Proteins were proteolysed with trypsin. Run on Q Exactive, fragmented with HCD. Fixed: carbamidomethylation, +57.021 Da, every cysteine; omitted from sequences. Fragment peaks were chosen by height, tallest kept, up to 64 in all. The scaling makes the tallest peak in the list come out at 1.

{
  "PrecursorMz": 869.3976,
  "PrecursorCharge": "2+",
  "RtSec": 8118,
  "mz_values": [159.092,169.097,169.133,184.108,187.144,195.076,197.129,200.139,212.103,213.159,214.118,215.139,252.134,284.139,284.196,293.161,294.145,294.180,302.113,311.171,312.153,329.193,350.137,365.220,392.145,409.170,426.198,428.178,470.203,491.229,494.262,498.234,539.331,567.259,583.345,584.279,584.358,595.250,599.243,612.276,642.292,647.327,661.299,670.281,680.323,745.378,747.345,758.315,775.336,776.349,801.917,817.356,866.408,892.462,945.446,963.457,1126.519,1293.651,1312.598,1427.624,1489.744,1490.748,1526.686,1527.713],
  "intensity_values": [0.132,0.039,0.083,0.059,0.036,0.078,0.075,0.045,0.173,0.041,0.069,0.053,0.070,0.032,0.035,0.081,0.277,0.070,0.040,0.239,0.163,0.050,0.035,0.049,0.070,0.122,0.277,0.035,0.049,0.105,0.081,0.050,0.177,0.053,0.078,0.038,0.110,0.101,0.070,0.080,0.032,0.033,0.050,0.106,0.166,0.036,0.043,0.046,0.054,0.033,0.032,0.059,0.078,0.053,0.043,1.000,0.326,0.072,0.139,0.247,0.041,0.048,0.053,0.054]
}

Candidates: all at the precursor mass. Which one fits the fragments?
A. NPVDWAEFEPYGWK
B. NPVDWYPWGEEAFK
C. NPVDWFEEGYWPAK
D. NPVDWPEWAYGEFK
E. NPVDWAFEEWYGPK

Answer: B
Series b and y, matched ions: 8 for A, 15 for B, 8 for C, 9 for D and 8 for E.

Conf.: 99%
Ion assignments: y(8) at 963.457; y(9) at 1126.519; b(3)-NH3 at 294.145; b(4) at 426.198; y(11) at 1427.624; b(3) at 311.171; b(2) at 212.103; y(6) at 680.323; internal-PVD at 312.153; y(10) at 1312.598; imm(W) at 159.092; b(4)-NH3 at 409.170; internal-PWGEEA at 670.281; b(5)-NH3 at 595.250; internal-PV-CO at 169.133; b(3)-H2O at 293.161; y(4) at 494.262; b(5) at 612.276; b(2)-NH3 at 195.076; y(7) at 866.408; internal-PV at 197.129; y(2) at 294.180; internal-PWGEE at 599.243; a(2) at 184.108; b(6) at 775.336; y(12) at 1526.686; internal-PVDW at 498.234; internal-PVDWY at 661.299; y(3) at 365.220; internal-PWGE at 470.203; b(6)-NH3 at 758.315; y(8)-H2O at 945.446; a(6) at 747.345; internal-DW at 302.113; a(5) at 584.279; internal-PW at 284.139